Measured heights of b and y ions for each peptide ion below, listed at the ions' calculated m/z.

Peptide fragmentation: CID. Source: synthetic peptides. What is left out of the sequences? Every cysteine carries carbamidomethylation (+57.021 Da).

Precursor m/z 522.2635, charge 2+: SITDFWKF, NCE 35
878.44; 44 b7,
843.40; 100 y6,
750.35; 21 b6,
742.36; 10 y5,
627.33; 8 y4,
564.27; 5 b5,
480.26; 10 y3,
478.75; 3 y7^2+,
439.72; 18 b7^2+,
422.21; 8 y6^2+,
417.20; 5 b4,
302.17; 6 b3,
294.18; 10 y2,
201.12; 26 b2,
166.09; 22 y1

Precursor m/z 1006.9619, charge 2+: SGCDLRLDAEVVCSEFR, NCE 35
1838.80; 2 b16,
1691.74; 9 b15,
1562.69; 1 b14,
1475.66; 2 b13,
1324.62; 7 y11,
1315.63; 6 b12,
1216.56; 4 b11,
1211.54; 7 y10,
1117.49; 9 b10,
1096.51; 39 y9,
1025.47; 3 y8,
988.45; 7 b9,
963.45; 4 y16^2+,
934.94; 2 y15^2+,
919.91; 1 b16^2+,
917.41; 49 b8,
896.43; 12 y7,
854.92; 2 y14^2+,
846.37; 2 b15^2+,
802.39; 4 b7,
797.36; 100 y6,
781.85; 1 b14^2+,
740.86; 2 y12^2+,
698.29; 6 y5,
689.30; 3 b6,
538.26; 1 y4,
322.19; 5 y2

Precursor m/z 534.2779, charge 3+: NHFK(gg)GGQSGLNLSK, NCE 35
960.51; 8 y10,
903.49; 3 y9,
883.42; 4 b7,
846.47; 5 y8,
755.36; 7 b6,
743.89; 11 y13^2+,
727.86; 13 b13^2+,
718.41; 100 y7,
698.34; 7 b5,
684.34; 14 b12^2+,
675.36; 88 y12^2+,
641.32; 10 b4,
631.38; 65 y6,
627.80; 5 b11^2+,
601.83; 12 y11^2+,
574.36; 19 y5,
570.78; 6 b10^2+,
514.24; 8 b9^2+,
485.73; 29 b8^2+,
480.76; 6 y10^2+,
461.27; 18 y4,
452.25; 3 y9^2+,
442.21; 34 b7^2+,
423.74; 6 y8^2+,
399.18; 15 b3,
378.18; 10 b6^2+,
359.71; 12 y7^2+,
349.67; 8 b5^2+,
347.23; 7 y3,
321.16; 11 b4^2+,
316.19; 2 y6^2+,
252.11; 26 b2,
234.14; 10 y2,
231.14; 3 y4^2+

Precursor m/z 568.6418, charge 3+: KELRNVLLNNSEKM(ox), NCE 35
1080.65; 2 b9,
1063.55; 2 y9,
966.61; 10 b8,
964.48; 4 y8,
853.53; 19 b7,
851.39; 29 y7,
788.41; 53 y13^2+,
769.94; 100 b13^2+,
740.44; 10 b6,
738.31; 47 y6,
723.89; 25 y12^2+,
705.89; 32 b12^2+,
667.35; 3 y11^2+,
641.37; 10 b5,
624.27; 27 y5,
597.85; 11 b10^2+,
589.30; 9 y10^2+,
540.83; 14 b9^2+,
532.28; 10 y9^2+,
527.33; 4 b4,
510.22; 20 y4,
483.81; 34 b8^2+,
482.74; 2 y8^2+,
427.27; 57 b7^2+,
426.20; 5 y7^2+,
423.19; 5 y3,
371.23; 10 b3,
369.66; 4 y6^2+,
321.19; 1 b5^2+,
312.64; 5 y5^2+,
294.15; 7 y2,
258.14; 2 b2,
212.10; 1 y3^2+,
166.05; 4 y1

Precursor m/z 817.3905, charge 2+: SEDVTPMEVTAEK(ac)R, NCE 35
1459.66; 3 b13,
1417.70; 1 y12,
1302.67; 2 y11,
1289.56; 2 b12,
1203.60; 26 y10,
1160.51; 4 b11,
1102.56; 100 y9,
1089.48; 4 b10,
1005.50; 1 y8,
988.43; 9 b9,
889.36; 5 b8,
874.46; 6 y7,
773.87; 3 y13^2+,
760.32; 4 b7,
745.42; 11 y6,
730.33; 2 b13^2+,
709.35; 4 y12^2+,
651.84; 2 y11^2+,
646.35; 17 y5,
629.28; 3 b6,
602.31; 7 y10^2+,
551.78; 7 y9^2+,
545.30; 8 y4,
532.22; 21 b5,
474.27; 6 y3,
431.18; 6 b4,
345.22; 3 y2,
332.11; 8 b3